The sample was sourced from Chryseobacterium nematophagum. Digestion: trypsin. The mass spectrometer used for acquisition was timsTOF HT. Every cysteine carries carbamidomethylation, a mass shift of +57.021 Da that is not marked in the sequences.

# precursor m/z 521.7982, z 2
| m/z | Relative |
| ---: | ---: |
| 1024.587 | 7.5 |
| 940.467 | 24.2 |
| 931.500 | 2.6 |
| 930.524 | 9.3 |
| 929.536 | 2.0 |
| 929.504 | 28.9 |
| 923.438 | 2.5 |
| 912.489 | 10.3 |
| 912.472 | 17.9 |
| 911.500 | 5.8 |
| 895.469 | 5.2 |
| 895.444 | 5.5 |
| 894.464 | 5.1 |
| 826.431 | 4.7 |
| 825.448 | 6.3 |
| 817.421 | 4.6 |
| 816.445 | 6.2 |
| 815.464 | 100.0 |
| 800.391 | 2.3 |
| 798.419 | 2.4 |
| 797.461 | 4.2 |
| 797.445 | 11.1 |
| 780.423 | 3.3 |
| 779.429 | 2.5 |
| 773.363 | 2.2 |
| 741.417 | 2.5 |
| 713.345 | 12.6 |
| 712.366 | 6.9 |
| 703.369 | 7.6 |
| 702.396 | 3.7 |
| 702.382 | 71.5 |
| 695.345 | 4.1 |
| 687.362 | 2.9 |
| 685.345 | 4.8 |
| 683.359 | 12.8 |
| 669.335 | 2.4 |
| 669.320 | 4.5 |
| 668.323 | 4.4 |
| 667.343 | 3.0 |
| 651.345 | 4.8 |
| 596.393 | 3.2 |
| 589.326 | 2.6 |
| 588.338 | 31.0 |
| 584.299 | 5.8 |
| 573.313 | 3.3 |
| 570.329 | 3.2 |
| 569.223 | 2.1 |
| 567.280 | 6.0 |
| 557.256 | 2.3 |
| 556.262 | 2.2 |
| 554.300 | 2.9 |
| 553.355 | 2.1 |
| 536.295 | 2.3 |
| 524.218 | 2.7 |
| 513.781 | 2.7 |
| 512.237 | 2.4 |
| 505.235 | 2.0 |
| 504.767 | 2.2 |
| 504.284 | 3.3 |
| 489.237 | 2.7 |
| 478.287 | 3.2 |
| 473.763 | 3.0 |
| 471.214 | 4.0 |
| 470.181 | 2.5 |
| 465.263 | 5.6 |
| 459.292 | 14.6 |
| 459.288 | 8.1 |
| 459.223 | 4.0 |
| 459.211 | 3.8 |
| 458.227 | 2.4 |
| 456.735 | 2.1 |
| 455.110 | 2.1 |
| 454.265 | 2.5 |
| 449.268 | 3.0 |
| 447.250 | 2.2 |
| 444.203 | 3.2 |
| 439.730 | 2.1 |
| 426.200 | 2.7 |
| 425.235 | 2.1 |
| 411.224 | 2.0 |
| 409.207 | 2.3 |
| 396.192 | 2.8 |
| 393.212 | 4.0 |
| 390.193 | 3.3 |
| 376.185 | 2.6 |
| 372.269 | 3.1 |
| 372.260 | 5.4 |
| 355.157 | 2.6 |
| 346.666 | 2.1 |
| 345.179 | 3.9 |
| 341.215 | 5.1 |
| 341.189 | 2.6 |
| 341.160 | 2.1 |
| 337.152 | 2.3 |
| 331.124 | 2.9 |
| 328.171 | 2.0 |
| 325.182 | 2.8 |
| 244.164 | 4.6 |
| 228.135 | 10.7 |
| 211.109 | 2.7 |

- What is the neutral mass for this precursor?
  The m/z less the proton mass (1.00728), all multiplied by 2, is 1041.582 Da.

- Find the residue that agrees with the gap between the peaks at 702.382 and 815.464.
  The peaks are 113.082 apart, matching leucine or isoleucine (L/I) with residue mass 113.084.

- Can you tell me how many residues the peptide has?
  9 residues long.

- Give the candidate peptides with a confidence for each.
  LNINESKPK
Chance of being right: 99%

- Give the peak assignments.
  244.16: y2, 372.26: y3, 459.29: y4, 588.34: y5, 702.38: y6, 815.46: y7, 929.50: y8, 465.26: y8++, 228.14: b2, 341.22: b3, 584.30: b5, 570.33: y5-H2O, 685.35: y6-NH3, 797.45: y7-H2O, 911.50: y8-H2O, 912.47: y8-NH3, 456.74: y8-NH3++, 211.11: b2-NH3, 567.28: b5-NH3, 331.12: internal NES, 345.18: internal ESK